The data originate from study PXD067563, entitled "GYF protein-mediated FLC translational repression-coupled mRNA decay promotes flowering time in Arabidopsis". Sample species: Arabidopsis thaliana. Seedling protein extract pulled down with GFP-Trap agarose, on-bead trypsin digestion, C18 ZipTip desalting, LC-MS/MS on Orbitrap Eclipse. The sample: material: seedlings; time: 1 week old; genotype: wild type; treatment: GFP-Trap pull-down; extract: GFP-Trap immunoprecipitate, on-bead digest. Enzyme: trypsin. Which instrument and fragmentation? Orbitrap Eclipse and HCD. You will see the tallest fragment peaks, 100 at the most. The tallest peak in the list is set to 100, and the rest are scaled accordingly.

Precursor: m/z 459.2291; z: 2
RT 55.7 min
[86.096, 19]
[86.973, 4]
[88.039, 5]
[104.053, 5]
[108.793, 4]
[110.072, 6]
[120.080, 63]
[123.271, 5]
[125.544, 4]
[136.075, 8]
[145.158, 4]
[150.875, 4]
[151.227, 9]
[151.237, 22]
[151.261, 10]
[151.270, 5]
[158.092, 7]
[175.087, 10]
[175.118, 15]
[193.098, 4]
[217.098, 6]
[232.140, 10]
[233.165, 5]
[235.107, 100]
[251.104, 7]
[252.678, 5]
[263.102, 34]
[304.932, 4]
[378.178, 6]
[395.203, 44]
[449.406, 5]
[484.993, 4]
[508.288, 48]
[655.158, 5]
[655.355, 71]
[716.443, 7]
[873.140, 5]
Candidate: DFFLGYR (very high, 98%)
Modifications: none; Formula: C45H60N10O11; Precursor error: -0.7 ppm; Precursor neutral mass: 916.444 Da
Ions assigned:
ion	m/z
imm. L/I	86.096
a1+	88.039
imm. F	120.080
imm. Y	136.075
y1-NH3+	158.092
y1+	175.118
a2+	235.107
b2+	263.102
y3-NH3+	378.178
y3+	395.203
y4+	508.288
y5+	655.355